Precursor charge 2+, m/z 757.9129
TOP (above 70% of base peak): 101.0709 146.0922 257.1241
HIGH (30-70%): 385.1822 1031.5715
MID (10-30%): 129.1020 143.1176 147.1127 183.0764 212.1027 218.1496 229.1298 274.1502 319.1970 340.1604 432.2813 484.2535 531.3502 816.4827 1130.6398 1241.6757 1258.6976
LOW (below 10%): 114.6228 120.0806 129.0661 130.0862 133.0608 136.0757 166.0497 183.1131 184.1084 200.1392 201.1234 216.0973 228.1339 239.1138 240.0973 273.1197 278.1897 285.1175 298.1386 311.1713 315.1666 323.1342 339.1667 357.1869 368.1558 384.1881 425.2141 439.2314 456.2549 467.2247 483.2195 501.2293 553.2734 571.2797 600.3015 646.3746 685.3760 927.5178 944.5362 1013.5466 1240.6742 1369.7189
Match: [+57.0215]-AQQVSQGLDVLTAK - 65%
Assignments: y(1) (147.1127) | y(2) (218.1496) | y(3) (319.1970) | y(4) (432.2813) | y(5) (531.3502) | y(6) (646.3746) | y(8) (816.4827) | y(9) (944.5362) | y(10) (1031.5715) | y(11) (1130.6398) | y(12) (1258.6976) | b(1) (129.0661) | b(2) (257.1241) | b(3) (385.1822) | b(4) (484.2535) | b(5) (571.2797) | y(1)-H2O (129.1020) | y(1)-NH3 (130.0862) | y(2)-H2O (200.1392) | y(2)-NH3 (201.1234) | y(9)-NH3 (927.5178) | y(12)-NH3 (1241.6757) | y(13)-NH3 (1369.7189) | b(2)-H2O (239.1138) | b(2)-NH3 (240.0973) | b(3)-NH3 (368.1558) | b(4)-NH3 (467.2247) | b(5)-H2O (553.2734) | a(1) (101.0709) | a(2) (229.1298) | a(3) (357.1869) | a(4) (456.2549) | int(SQ) (216.0973) | int(QV) (228.1339) | int(SQG) (273.1197) | int(QVS) (315.1666)

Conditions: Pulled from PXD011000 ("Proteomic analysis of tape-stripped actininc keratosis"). This sample is of Homo sapiens origin. Conditions of this sample: material: tape-stripped skin stratum corneum; clinical group: normal skin. Proteolytic enzyme: trypsin. MS/MS on Q Exactive, fragmentation by HCD.